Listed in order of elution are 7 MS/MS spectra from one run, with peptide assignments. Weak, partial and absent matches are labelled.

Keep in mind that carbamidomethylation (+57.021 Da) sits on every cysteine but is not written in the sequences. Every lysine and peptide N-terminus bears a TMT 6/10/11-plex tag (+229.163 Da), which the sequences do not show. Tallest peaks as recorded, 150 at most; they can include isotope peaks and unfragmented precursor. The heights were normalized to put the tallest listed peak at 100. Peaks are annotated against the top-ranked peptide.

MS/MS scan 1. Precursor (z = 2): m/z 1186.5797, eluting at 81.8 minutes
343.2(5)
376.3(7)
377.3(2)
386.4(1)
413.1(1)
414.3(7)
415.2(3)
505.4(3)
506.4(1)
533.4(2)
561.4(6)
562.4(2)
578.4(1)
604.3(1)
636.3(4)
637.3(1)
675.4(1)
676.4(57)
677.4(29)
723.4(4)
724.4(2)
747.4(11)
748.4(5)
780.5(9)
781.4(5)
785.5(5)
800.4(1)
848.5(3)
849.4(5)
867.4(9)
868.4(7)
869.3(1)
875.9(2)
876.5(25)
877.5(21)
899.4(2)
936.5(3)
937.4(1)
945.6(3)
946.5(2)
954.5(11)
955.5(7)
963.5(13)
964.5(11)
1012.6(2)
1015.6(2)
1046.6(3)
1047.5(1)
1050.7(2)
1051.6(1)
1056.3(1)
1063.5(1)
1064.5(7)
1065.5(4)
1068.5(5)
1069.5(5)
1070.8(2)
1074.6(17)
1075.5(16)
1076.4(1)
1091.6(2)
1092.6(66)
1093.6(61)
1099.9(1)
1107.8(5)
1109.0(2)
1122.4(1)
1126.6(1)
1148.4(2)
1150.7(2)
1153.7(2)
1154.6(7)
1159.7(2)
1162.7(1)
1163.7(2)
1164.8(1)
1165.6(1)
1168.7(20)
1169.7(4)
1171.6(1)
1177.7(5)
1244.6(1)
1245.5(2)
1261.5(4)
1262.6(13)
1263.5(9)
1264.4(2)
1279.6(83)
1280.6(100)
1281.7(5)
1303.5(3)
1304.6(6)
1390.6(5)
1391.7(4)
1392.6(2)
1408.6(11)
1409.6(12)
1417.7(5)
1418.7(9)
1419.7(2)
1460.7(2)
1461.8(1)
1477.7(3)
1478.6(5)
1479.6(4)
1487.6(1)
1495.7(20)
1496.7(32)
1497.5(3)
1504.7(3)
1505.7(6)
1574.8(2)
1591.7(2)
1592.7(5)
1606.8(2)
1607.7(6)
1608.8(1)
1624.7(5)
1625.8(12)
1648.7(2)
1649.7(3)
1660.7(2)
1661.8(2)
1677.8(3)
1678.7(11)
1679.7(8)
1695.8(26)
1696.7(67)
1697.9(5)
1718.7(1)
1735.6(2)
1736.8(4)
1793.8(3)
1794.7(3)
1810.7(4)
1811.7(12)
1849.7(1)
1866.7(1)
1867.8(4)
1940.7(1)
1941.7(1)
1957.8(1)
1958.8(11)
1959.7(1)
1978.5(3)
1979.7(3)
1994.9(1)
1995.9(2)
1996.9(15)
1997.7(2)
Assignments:
| m/z | ion |
|---|---|
| 376.3 | y1 |
| 505.4 | y2 |
| 636.3 | y3 |
| 723.4 | y4 |
| 780.5 | y5 |
| 867.4 | y6 |
| 954.5 | y7 |
| 1068.5 | y8 |
| 1280.6 | y10 |
| 1409.6 | y11 |
| 1496.7 | y12 |
| 1625.8 | y13 |
| 1696.7 | y14 |
| 1811.7 | y15 |
| 1958.8 | y16 |
| 343.2 | b1 |
| 414.3 | b2 |
| 561.4 | b3 |
| 676.4 | b4 |
| 747.4 | b5 |
| 876.5 | b6 |
| 963.5 | b7 |
| 1092.6 | b8 |
| 1304.6 | b10 |
| 1418.7 | b11 |
| 1505.7 | b12 |
| 1592.7 | b13 |
| 1649.7 | b14 |
| 1736.8 | b15 |
| 1867.8 | b16 |
| 1996.9 | b17 |
| 849.4 | y6-H2O |
| 936.5 | y7-H2O |
| 1262.6 | y10-H2O |
| 1478.6 | y12-H2O |
| 1607.7 | y13-H2O |
| 1678.7 | y14-H2O |
| 1793.8 | y15-H2O |
| 1074.6 | b8-H2O |
| 1574.8 | b13-H2O |
| 533.4 | a3 |
| 848.5 | a6 |
| 1064.5 | a8 |
| 1390.6 | a11 |
| 1477.7 | a12 |
| 1177.7 | p-H2O^2 |
| 377.3 | y1 iso1 |
| 415.2 | b2 iso1 |
| 562.4 | b3 iso1 |
| 637.3 | y3 iso1 |
| 677.4 | b4 iso1 |
| 724.4 | y4 iso1 |
| 748.4 | b5 iso1 |
| 781.4 | y5 iso1 |
| 937.4 | y7-H2O iso1 |
| 955.5 | y7 iso1 |
| 1263.5 | y10-H2O iso1 |
| 1281.7 | y10 iso1 |
| 1419.7 | b11 iso1 |
| 1497.5 | y12 iso1 |
| 1608.8 | y13-H2O iso1 |
| 1697.9 | y14 iso1 |
| 1959.7 | y16 iso1 |
| 1997.7 | b17 iso1 |
Leading candidate: IAFDAESEPN[Deamidated]NSSGSMEK
Estimated probability: 0.35
Other possibilities: IAFDAESEPNN[Deamidated]SSGSMEK (prob. 0.35); IAFDAESEPNNSSGSMEK with an M+1 precursor (prob. 0.15)
The extra dalton could be deamidation or an isotope peak.
Neutral mass: 2371.145 Da

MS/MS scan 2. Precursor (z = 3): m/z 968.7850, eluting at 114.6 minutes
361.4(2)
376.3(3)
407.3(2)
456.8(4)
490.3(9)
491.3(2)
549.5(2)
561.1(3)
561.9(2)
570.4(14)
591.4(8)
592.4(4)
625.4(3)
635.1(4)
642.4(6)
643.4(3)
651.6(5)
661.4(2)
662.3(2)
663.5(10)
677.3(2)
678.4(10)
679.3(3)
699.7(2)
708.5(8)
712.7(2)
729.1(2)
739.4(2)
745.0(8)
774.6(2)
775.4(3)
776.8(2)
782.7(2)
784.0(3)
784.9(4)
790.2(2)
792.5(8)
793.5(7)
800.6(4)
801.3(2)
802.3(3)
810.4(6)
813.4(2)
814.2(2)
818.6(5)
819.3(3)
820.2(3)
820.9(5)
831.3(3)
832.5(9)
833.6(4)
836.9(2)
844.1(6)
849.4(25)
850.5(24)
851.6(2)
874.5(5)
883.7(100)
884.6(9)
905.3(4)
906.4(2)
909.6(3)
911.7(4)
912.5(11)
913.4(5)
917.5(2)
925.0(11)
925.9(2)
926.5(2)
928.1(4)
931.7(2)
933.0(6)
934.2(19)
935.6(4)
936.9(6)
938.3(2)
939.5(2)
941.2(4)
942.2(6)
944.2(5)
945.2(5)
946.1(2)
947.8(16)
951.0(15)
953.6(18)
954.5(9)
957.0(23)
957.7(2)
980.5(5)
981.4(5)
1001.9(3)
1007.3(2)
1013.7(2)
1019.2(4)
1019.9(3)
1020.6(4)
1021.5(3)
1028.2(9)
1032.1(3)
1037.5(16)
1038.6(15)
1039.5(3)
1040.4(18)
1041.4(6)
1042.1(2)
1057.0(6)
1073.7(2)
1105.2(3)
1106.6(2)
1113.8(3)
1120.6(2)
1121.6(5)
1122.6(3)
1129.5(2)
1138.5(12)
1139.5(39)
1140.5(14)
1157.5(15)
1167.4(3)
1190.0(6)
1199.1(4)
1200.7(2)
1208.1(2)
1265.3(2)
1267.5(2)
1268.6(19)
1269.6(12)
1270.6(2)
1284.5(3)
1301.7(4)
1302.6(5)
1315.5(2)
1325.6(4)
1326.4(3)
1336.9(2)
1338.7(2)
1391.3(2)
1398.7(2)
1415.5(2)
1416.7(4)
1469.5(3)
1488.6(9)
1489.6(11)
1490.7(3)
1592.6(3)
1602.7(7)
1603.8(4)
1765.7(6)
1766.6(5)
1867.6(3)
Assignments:
| m/z | ion |
|---|---|
| 376.3 | y1 |
| 490.3 | y2 |
| 591.4 | y3 |
| 678.4 | y4 |
| 792.5 | y5 |
| 849.4 | y6 |
| 980.5 | y7 |
| 1037.5 | y8 |
| 1138.5 | y9 |
| 1301.7 | y10 |
| 1416.7 | y11 |
| 1765.7 | y14 |
| 933.0 | y15^2 |
| 813.4 | b4 |
| 912.5 | b5 |
| 1040.4 | b6 |
| 1139.5 | b7 |
| 1268.6 | b8 |
| 1325.6 | b9 |
| 663.5 | b9^2 |
| 1488.6 | b10 |
| 934.2 | b13^2 |
| 1157.5 | b18^2 |
| 775.4 | y5-NH3 |
| 832.5 | y6-NH3 |
| 883.7 | y14^2 or b12^2 |
| 491.3 | y2 iso1 |
| 592.4 | y3 iso1 |
| 679.3 | y4 iso1 |
| 833.6 | y6-NH3 iso1 |
| 913.4 | b5 iso1 |
| 1041.4 | b6 iso1 |
| 1140.5 | b7 iso1 |
| 1269.6 | b8 iso1 |
| 1326.4 | b9 iso1 |
Leading candidate: FM[Oxidation]CEVQVEGYN[Deamidated]YTGMGNSTNK
Estimated probability: 0.85
Other possibilities: FM[Oxidation]CEVQVEGYNYTGMGNSTNK with an M+1 precursor (prob. 0.05)
The extra dalton could be deamidation or an isotope peak.
Chemical formula: C118[13C]8H192N28[15N]2O42S3; Neutral mass: 2903.333 Da

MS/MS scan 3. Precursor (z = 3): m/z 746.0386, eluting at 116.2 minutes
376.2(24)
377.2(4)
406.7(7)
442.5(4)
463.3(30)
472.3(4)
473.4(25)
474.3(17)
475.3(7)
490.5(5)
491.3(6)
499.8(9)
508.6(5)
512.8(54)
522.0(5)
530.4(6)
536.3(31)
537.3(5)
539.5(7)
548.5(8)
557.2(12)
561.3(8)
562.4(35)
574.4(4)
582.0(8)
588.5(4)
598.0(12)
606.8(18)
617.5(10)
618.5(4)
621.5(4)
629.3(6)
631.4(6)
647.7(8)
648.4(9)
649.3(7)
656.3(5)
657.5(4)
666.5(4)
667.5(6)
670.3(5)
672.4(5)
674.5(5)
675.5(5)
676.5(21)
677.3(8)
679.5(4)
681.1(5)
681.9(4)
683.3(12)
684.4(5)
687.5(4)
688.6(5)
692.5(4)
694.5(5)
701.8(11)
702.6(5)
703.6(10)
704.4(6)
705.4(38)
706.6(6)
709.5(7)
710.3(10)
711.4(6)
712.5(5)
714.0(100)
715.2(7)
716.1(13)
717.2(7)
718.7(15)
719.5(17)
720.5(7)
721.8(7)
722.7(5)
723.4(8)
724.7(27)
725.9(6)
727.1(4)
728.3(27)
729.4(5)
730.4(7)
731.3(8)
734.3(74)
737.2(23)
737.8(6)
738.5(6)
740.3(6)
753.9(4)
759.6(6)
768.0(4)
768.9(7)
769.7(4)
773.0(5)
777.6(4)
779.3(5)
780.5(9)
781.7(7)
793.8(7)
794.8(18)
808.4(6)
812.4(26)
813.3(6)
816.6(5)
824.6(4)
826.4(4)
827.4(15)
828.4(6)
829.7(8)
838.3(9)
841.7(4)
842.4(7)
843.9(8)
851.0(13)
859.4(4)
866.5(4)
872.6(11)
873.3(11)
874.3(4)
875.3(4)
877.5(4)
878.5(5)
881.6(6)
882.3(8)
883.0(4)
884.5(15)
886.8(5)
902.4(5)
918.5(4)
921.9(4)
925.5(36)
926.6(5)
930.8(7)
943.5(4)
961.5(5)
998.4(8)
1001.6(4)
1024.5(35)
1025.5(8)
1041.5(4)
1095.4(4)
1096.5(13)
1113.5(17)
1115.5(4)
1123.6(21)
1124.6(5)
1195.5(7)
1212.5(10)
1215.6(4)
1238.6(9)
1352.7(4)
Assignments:
| m/z | ion |
|---|---|
| 376.2 | y1 |
| 536.3 | y2 |
| 683.3 | y3 |
| 827.4 | y5 |
| 884.5 | y6 |
| 998.4 | y7 |
| 499.8 | y7^2 |
| 1113.5 | y8 |
| 1212.5 | y9 |
| 606.8 | y9^2 |
| 670.3 | b4 |
| 812.4 | b6 |
| 925.5 | b7 |
| 1024.5 | b8 |
| 512.8 | b8^2 |
| 1123.6 | b9 |
| 562.4 | b9^2 |
| 1238.6 | b10 |
| 1352.7 | b11 |
| 705.4 | b12^2 |
| 851.0 | b15^2 |
| 1096.5 | y8-NH3 |
| 557.2 | b3 or y8^2 |
| 723.4 | b5-H2O or y4-NH3 |
| 377.2 | y1 iso1 |
| 537.3 | y2 iso1 |
| 684.4 | y3 iso1 |
| 813.3 | b6 iso1 |
| 828.4 | y5 iso1 |
| 926.6 | b7 iso1 |
| 1025.5 | b8 iso1 |
| 1124.6 | b9 iso1 |
Leading candidate: D[Dehydrated]DDIAALVVDNGSGM[Oxidation]CK
Estimated probability: 0.30
Other possibilities: DD[Dehydrated]DIAALVVDNGSGM[Oxidation]CK (prob. 0.30); DDD[Dehydrated]IAALVVDNGSGM[Oxidation]CK (prob. 0.30)
The fragments leave the site open.
Neutral mass: 2235.094 Da

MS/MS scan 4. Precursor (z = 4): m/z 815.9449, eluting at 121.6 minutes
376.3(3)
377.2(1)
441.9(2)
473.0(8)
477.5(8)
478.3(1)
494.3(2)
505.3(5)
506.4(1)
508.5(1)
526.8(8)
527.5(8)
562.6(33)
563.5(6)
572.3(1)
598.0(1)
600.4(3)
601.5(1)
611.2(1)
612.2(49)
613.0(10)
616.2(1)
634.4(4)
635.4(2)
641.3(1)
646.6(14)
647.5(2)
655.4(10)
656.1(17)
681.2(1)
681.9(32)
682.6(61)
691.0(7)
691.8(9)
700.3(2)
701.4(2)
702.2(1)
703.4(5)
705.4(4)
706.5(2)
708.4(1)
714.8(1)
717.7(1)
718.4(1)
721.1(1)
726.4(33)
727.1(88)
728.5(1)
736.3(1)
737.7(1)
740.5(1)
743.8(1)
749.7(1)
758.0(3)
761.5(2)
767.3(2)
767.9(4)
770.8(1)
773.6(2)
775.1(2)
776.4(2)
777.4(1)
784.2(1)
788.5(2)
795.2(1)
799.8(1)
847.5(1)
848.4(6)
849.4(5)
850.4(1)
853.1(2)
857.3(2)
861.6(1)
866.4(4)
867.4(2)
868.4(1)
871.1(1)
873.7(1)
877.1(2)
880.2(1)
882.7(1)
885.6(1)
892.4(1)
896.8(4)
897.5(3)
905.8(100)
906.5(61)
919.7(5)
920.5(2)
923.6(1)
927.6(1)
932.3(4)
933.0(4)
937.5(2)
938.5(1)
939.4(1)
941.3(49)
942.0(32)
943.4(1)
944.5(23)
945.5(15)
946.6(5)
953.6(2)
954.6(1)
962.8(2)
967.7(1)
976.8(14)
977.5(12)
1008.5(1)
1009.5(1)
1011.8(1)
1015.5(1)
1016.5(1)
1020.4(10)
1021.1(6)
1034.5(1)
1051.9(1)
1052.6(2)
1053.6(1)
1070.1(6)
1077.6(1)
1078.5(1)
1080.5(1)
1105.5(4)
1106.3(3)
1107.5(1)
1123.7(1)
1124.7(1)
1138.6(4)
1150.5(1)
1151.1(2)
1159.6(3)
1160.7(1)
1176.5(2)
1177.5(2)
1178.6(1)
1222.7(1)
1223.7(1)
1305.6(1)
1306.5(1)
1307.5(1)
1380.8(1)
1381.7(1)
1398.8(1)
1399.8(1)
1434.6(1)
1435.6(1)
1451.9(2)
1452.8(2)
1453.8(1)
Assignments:
| m/z | ion |
|---|---|
| 376.3 | y1 |
| 505.3 | y2 |
| 634.4 | y3 |
| 705.4 | y4 |
| 776.4 | y5 |
| 944.5 | y7 |
| 1159.6 | y10 |
| 905.8 | y18^2 |
| 941.3 | y19^2 |
| 976.8 | y20^2 |
| 1020.4 | y21^2 |
| 600.4 | b4 |
| 953.6 | b9 |
| 1052.6 | b10 |
| 562.6 | b11^2 |
| 655.4 | b13^2 |
| 726.4 | b15^2 |
| 1452.8 | y14-NH3 |
| 377.2 | y1 iso1 |
| 506.4 | y2 iso1 |
| 601.5 | b4 iso1 |
| 635.4 | y3 iso1 |
| 706.5 | y4 iso1 |
| 777.4 | y5 iso1 |
| 945.5 | y7 iso1 |
| 954.6 | b9 iso1 |
| 1053.6 | b10 iso1 |
| 1160.7 | y10 iso1 |
| 1453.8 | y14-NH3 iso1 |
Leading candidate: LASVPAGGAVAVSAAPGS[Formyl]AAPAAGSAPAAAEEK
Estimated probability: 0.85
Other possibilities: nothing close
Chemical formula: C136[13C]8H236N36[15N]2O47; Neutral mass: 3259.750 Da

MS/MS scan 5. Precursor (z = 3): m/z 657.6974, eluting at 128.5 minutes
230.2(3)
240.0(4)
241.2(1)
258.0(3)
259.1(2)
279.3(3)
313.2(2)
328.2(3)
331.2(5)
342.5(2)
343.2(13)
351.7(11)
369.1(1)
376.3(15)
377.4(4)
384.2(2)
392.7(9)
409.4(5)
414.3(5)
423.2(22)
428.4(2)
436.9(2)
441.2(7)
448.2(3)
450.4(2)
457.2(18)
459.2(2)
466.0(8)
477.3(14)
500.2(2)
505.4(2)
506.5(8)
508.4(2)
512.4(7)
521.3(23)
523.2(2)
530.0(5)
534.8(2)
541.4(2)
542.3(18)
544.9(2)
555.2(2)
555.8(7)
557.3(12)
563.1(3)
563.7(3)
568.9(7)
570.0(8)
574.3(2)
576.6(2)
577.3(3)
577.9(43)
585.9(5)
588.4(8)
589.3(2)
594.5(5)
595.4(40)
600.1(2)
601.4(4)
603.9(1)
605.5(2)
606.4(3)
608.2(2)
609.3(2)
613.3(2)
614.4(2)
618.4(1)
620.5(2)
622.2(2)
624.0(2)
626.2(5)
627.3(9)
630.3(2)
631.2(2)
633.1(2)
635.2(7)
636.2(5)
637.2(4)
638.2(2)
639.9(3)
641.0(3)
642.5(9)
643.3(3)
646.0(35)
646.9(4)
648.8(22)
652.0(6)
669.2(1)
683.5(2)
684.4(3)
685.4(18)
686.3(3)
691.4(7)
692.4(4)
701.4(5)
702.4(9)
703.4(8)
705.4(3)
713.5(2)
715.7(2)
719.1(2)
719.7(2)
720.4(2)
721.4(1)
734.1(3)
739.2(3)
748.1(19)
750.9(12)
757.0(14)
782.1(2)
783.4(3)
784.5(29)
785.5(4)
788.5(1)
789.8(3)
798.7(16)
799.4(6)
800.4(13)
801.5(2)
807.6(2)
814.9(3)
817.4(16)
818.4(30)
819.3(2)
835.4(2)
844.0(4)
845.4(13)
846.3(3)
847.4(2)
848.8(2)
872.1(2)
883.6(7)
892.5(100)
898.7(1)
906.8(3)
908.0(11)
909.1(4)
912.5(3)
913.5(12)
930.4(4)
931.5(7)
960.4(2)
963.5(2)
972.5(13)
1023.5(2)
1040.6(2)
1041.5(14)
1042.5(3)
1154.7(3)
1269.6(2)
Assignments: none made
Leading candidate: no reliable match
Neutral mass: 1970.070 Da

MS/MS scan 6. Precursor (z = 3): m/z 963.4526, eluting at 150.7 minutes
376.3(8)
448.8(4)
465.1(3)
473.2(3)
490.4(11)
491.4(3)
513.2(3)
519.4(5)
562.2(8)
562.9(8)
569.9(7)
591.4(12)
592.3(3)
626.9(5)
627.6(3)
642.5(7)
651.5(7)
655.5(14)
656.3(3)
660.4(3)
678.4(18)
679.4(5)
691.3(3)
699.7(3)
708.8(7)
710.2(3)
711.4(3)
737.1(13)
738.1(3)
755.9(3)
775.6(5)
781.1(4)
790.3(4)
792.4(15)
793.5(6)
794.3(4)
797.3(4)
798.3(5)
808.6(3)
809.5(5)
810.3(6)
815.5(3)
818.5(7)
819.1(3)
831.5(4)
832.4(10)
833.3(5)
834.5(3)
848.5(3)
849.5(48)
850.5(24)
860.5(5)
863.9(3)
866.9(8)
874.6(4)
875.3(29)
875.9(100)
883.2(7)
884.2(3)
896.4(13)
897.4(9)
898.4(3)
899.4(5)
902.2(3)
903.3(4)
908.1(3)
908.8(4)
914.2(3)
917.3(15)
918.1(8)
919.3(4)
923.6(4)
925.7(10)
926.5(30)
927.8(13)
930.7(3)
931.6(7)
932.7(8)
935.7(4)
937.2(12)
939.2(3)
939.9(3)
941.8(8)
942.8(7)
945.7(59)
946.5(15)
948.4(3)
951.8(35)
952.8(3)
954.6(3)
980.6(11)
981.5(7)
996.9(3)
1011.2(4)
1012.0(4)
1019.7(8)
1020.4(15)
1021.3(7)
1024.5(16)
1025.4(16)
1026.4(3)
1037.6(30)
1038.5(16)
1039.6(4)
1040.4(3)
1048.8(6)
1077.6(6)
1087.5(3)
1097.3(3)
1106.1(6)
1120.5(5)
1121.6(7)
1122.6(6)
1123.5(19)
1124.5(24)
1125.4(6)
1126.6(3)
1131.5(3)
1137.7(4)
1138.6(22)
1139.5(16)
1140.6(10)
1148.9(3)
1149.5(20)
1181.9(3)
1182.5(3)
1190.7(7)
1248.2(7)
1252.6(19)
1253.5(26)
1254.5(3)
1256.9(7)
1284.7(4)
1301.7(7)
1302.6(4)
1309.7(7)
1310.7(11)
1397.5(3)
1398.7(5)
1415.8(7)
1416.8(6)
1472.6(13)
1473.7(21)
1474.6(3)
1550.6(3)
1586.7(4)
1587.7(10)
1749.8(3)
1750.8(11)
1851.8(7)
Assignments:
| m/z | ion |
|---|---|
| 376.3 | y1 |
| 490.4 | y2 |
| 591.4 | y3 |
| 678.4 | y4 |
| 792.4 | y5 |
| 849.5 | y6 |
| 980.6 | y7 |
| 1037.6 | y8 |
| 1138.6 | y9 |
| 1301.7 | y10 |
| 790.3 | y12^2 |
| 797.3 | b4 |
| 896.4 | b5 |
| 1024.5 | b6 |
| 1123.5 | b7 |
| 1252.6 | b8 |
| 1309.7 | b9 |
| 655.5 | b9^2 |
| 1472.6 | b10 |
| 737.1 | b10^2 |
| 1587.7 | b11 |
| 1750.8 | b12 |
| 875.9 | b12^2 |
| 1851.8 | b13 |
| 926.5 | b13^2 |
| 1149.5 | b18^2 |
| 660.4 | y4-H2O |
| 831.5 | y6-H2O |
| 832.4 | y6-NH3 |
| 1120.5 | y9-H2O |
| 1121.6 | y9-NH3 |
| 945.7 | b14-H2O^2 |
| 1020.4 | b15^2 or y8-NH3 |
| 491.4 | y2 iso1 |
| 592.3 | y3 iso1 |
| 679.4 | y4 iso1 |
| 793.5 | y5 iso1 |
| 833.3 | y6-NH3 iso1 |
| 850.5 | y6 iso1 |
| 897.4 | b5 iso1 |
| 981.5 | y7 iso1 |
| 1038.5 | y8 iso1 |
| 1122.6 | y9-NH3 iso1 |
| 1139.5 | y9 iso1 |
| 1302.6 | y10 iso1 |
Leading candidate: FMCEVQVEGYN[Deamidated]YTGMGNSTNK
Estimated probability: 0.65
Other possibilities: FMCEVQ[Deamidated]VEGYNYTGMGNSTNK (prob. 0.30)
The fragments leave the site open.
Neutral mass: 2887.336 Da

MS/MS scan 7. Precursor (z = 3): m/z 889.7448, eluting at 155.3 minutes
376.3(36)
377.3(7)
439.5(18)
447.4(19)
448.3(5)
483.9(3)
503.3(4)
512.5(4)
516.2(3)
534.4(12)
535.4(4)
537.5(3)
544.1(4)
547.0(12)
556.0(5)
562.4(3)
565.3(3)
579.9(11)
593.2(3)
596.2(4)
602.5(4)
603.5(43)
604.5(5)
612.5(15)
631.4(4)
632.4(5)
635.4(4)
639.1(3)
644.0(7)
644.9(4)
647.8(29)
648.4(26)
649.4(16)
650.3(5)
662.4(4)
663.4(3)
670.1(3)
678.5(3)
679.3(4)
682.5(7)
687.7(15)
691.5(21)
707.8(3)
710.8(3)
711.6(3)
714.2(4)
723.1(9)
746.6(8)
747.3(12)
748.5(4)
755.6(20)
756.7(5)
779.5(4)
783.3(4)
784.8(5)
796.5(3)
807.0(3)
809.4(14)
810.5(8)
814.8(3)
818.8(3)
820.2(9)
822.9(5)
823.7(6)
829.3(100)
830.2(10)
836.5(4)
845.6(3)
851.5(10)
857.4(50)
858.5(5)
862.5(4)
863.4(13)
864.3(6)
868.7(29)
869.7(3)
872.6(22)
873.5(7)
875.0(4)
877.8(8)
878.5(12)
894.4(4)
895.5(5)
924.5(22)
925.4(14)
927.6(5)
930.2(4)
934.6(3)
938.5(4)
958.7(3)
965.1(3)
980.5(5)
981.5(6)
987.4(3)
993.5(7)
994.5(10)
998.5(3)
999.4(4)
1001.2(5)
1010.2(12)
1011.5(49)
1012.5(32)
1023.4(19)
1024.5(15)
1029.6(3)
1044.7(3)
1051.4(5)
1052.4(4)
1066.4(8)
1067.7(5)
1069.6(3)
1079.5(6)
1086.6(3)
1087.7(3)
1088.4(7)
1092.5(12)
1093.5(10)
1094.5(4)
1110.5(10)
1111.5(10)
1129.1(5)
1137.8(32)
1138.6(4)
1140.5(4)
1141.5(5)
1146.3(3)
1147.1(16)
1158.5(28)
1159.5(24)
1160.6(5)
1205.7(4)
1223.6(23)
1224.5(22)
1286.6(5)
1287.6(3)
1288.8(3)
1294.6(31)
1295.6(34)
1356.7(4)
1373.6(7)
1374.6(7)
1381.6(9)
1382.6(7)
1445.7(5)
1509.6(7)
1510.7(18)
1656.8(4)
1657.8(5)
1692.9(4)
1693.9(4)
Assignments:
| m/z | ion |
|---|---|
| 376.3 | y1 |
| 447.4 | y2 |
| 534.4 | y3 |
| 649.4 | y4 |
| 809.4 | y5 |
| 924.5 | y6 |
| 1011.5 | y7 |
| 1158.5 | y8 |
| 579.9 | y8^2 |
| 1286.6 | y9 |
| 1373.6 | y10 |
| 687.7 | y10^2 |
| 723.1 | y11^2 |
| 822.9 | y13^2 |
| 503.3 | b3 |
| 747.3 | b5 |
| 894.4 | b6 |
| 1023.4 | b7 |
| 1110.5 | b8 |
| 1223.6 | b9 |
| 612.5 | b9^2 |
| 1294.6 | b10 |
| 647.8 | b10^2 |
| 1381.6 | b11 |
| 691.5 | b11^2 |
| 1509.6 | b12 |
| 755.6 | b12^2 |
| 1656.8 | b13 |
| 829.3 | b13^2 |
| 872.6 | b14^2 |
| 1010.2 | b16^2 |
| 631.4 | y4-H2O |
| 993.5 | y7-H2O |
| 994.5 | y7-NH3 |
| 1140.5 | y8-H2O |
| 1141.5 | y8-NH3 |
| 878.5 | y14-H2O^2 |
| 1092.5 | b8-H2O |
| 746.6 | b12-H2O^2 |
| 820.2 | b13-H2O^2 |
| 863.4 | b14-H2O^2 |
| 377.3 | y1 iso1 |
| 448.3 | y2 iso1 |
| 535.4 | y3 iso1 |
| 650.3 | y4 iso1 |
| 748.5 | b5 iso1 |
| 810.5 | y5 iso1 |
| 925.4 | y6 iso1 |
| 1012.5 | y7 iso1 |
| 1024.5 | b7 iso1 |
| 1093.5 | b8-H2O iso1 |
| 1159.5 | y8 iso1 |
| 1224.5 | b9 iso1 |
| 1287.6 | y9 iso1 |
| 1374.6 | y10 iso1 |
| 1382.6 | b11 iso1 |
Leading candidate: SGEEDFESLASQFSDCS[Formyl]SAK
Estimated probability: 0.85
Other possibilities: nothing close
Chemical formula: C106[13C]8H173N25[15N]2O44S; Neutral mass: 2666.213 Da

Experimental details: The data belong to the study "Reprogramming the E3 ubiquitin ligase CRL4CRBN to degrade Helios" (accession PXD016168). Source species: Homo sapiens. The sample: run type: fraction series; strain: Jurkat; material: cells; health: T-cell acute lymphoblastic leukemia cell line; time: 4 hours; tmt channels: vehicle (DMSO) x3, ALV1 1 µM, ALV2 1 µM; fraction: 3. The peptides come from proteins digested with trypsin. Instrument: Orbitrap Fusion Lumos; fragmentation: CID. Expect fragment mass errors of up to 0.5 m/z.